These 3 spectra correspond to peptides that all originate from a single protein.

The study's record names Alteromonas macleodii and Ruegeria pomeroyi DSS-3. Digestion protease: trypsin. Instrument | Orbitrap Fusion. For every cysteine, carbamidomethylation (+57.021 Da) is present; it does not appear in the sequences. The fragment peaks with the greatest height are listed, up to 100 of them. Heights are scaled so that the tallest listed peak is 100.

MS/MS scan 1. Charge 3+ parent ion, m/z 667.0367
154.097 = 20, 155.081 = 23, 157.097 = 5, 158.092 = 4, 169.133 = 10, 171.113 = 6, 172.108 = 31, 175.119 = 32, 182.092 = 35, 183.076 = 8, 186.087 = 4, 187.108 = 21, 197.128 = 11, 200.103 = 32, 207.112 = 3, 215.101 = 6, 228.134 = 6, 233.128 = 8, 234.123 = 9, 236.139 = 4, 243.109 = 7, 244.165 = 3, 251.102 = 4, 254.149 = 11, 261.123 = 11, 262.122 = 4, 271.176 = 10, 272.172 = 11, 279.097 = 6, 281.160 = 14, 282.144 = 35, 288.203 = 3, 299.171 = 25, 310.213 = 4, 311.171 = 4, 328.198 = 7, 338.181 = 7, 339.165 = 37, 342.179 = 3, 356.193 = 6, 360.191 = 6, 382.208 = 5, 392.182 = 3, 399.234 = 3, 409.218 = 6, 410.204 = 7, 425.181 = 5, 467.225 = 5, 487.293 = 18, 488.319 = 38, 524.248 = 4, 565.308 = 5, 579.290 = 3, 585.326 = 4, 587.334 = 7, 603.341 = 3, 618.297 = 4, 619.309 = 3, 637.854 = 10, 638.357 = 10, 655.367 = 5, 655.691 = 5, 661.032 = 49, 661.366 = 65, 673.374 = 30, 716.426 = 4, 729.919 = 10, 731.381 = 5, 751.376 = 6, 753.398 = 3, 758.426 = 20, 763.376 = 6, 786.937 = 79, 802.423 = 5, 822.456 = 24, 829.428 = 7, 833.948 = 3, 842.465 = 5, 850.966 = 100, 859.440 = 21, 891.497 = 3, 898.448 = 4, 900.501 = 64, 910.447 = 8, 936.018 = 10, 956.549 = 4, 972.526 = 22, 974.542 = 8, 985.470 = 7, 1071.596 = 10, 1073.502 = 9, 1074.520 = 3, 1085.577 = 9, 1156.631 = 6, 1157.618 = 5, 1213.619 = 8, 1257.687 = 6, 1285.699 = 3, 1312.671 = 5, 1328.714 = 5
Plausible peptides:
  QAVGAGGIATAETRLDSILR | 99%
Assigned peaks:
| m/z | ion |
|---|---|
| 175.119 | y_1 +R |
| 288.203 | y_2 +L |
| 488.319 | y_4 +SI |
| 603.341 | y_5 +D |
| 716.426 | y_6 +L |
| 487.293 | y_8²⁺ +TR |
| 587.334 | y_10²⁺ +AE |
| 637.854 | y_11²⁺ +T |
| 673.374 | y_12²⁺ +A |
| 729.919 | y_13²⁺ +I |
| 758.426 | y_14²⁺ +G |
| 786.937 | y_15²⁺ +G |
| 822.456 | y_16²⁺ +A |
| 850.966 | y_17²⁺ +G |
| 900.501 | y_18²⁺ +V |
| 936.018 | y_19²⁺ +A |
| 200.103 | b_2 +QA |
| 299.171 | b_3 +V |
| 356.193 | b_4 +G |
| 158.092 | y_1-NH3 |
| 956.549 | y_8-NH3 |
| 1156.631 | y_10-NH3 |
| 1257.687 | y_11-NH3 |
| 1328.714 | y_12-NH3 |
| 891.497 | y_18-H2O²⁺ |
| 182.092 | b_2-H2O |
| 183.076 | b_2-NH3 |
| 281.160 | b_3-H2O |
| 282.144 | b_3-NH3 |
| 338.181 | b_4-H2O |
| 339.165 | b_4-NH3 |
| 409.218 | b_5-H2O |
| 410.204 | b_5-NH3 |
| 467.225 | b_6-NH3 |
| 524.248 | b_7-NH3 |
| 172.108 | a_2 |
| 271.176 | a_3 |
| 328.198 | a_4 |
| 661.032 | p-H2O³⁺ |
| 661.366 | p-NH3³⁺ |
| 157.097 | int(VG) |
| 171.113 | int(AV) |
| 186.087 | int(GAG) |
| 228.134 | int(AVG) |
| 243.109 | int(GAGG) |
| 638.357 | y_11²⁺+i |

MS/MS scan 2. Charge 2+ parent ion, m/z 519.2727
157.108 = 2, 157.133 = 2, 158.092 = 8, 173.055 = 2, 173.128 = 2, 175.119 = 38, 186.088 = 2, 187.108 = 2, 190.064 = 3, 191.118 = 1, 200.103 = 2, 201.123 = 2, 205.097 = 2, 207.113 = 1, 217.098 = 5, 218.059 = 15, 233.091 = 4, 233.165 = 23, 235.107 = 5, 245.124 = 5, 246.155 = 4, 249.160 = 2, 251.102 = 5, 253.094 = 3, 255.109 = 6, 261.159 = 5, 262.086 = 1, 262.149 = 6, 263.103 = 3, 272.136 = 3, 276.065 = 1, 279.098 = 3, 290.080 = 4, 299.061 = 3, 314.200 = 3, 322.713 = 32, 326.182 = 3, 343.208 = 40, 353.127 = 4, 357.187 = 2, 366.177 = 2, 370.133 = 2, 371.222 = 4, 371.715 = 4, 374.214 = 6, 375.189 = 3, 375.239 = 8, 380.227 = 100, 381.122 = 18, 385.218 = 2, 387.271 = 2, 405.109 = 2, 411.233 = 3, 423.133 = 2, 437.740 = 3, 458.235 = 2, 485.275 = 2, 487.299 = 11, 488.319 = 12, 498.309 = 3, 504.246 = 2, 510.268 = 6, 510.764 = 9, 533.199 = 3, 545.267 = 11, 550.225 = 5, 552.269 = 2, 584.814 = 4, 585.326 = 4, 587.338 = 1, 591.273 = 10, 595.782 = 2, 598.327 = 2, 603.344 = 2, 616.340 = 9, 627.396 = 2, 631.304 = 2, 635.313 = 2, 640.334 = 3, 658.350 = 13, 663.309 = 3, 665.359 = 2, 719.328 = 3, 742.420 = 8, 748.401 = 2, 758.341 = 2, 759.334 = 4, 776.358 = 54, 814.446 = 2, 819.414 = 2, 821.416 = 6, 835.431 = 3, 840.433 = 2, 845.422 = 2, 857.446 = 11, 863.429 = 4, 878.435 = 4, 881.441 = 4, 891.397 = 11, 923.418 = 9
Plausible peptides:
  YDDRILSR | 99%
Assigned peaks:
| m/z | ion |
|---|---|
| 175.119 | y_1 +R |
| 262.149 | y_2 +S |
| 375.239 | y_3 +L |
| 488.319 | y_4 +I |
| 322.713 | y_5²⁺ +R |
| 380.227 | y_6²⁺ +D |
| 437.740 | y_7²⁺ +D |
| 279.098 | b_2 +YD |
| 550.225 | b_4 +DR |
| 663.309 | b_5 +I |
| 863.429 | b_7 +LS |
| 157.108 | y_1-H2O |
| 158.092 | y_1-NH3 |
| 245.124 | y_2-NH3 |
| 627.396 | y_5-NH3 |
| 314.200 | y_5-NH3²⁺ |
| 742.420 | y_6-NH3 |
| 371.222 | y_6-H2O²⁺ |
| 371.715 | y_6-NH3²⁺ |
| 857.446 | y_7-NH3 |
| 533.199 | b_4-NH3 |
| 845.422 | b_7-H2O |
| 251.102 | a_2 |
| 635.313 | a_5 |
| 835.431 | a_7 |
| 510.268 | p-H2O²⁺ |
| 510.764 | p-NH3²⁺ |
| 173.128 | int(LS-CO) |
| 201.123 | int(LS) |
| 272.136 | int(DR) |
| 385.218 | int(DRI) |
Likely co-fragmented peptide: CGYLSDPAR (2+), giving b_2 218.059, y_2 246.155, y_3 343.208, b_3 381.122, y_4 458.235, y_5 545.267, y_6 658.350, y_7 821.416, y_8 878.435

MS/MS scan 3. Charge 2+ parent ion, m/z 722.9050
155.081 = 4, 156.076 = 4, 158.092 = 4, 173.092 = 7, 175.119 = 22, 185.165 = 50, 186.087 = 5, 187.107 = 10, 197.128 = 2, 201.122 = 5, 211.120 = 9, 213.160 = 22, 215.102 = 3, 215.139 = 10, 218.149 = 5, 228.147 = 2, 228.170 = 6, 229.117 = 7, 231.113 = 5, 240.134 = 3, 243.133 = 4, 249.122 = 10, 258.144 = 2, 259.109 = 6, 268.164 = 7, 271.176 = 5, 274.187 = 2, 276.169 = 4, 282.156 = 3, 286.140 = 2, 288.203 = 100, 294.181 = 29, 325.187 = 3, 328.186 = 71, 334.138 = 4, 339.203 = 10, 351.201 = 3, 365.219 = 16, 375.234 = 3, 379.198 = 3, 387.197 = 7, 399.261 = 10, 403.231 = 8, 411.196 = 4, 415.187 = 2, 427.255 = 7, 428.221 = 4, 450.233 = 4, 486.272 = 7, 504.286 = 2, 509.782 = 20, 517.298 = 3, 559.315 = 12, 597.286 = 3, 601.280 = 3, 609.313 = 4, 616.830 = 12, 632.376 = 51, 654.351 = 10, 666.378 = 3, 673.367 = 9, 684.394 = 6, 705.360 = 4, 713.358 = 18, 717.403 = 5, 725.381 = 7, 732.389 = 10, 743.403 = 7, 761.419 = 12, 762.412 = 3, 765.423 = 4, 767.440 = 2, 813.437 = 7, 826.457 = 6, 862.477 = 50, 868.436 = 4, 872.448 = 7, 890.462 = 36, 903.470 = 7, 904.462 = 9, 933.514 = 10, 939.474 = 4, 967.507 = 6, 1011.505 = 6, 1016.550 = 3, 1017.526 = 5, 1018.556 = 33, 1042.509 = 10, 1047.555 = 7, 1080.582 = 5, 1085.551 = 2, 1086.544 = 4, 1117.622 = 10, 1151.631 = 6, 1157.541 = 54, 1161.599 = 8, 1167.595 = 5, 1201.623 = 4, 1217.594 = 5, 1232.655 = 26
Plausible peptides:
  VIDVKEEPGLAFK | 99%
Assigned peaks:
| m/z | ion |
|---|---|
| 294.181 | y_2 +FK |
| 365.219 | y_3 +A |
| 632.376 | y_6 +PGL |
| 761.419 | y_7 +E |
| 890.462 | y_8 +E |
| 1018.556 | y_9 +K |
| 509.782 | y_9²⁺ |
| 1117.622 | y_10 +V |
| 559.315 | y_10²⁺ |
| 1232.655 | y_11 +D |
| 616.830 | y_11²⁺ |
| 673.367 | y_12²⁺ +I |
| 213.160 | b_2 +VI |
| 328.186 | b_3 +D |
| 427.255 | b_4 +V |
| 684.394 | b_6 +KE |
| 813.437 | b_7 +E |
| 967.507 | b_9 +PG |
| 1151.631 | b_11 +LA |
| 276.169 | y_2-H2O |
| 743.403 | y_7-H2O |
| 872.448 | y_8-H2O |
| 666.378 | b_6-H2O |
| 185.165 | a_2 |
| 399.261 | a_4 |
| 155.081 | int(PG) |
| 187.107 | int(DV-CO) |
| 201.122 | int(ID-CO) |
| 215.102 | int(DV) |
| 228.170 | int(VK) |
| 229.117 | int(ID) |
| 240.134 | int(KE-H2O) |
| 258.144 | int(KE) |
| 268.164 | int(PGL) |
| 339.203 | int(PGLA) |
| 486.272 | int(PGLAF) |

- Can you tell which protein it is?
  Protein HflC (hflC, Q5LTT2, Ruegeria pomeroyi).

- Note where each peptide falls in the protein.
  VIDVKEEPGLAFK (39-51), YDDRILSR (61-68), QAVGAGGIATAETRLDSILR (101-120).

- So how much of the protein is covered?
  Of 291 residues, they cover 41 (14%).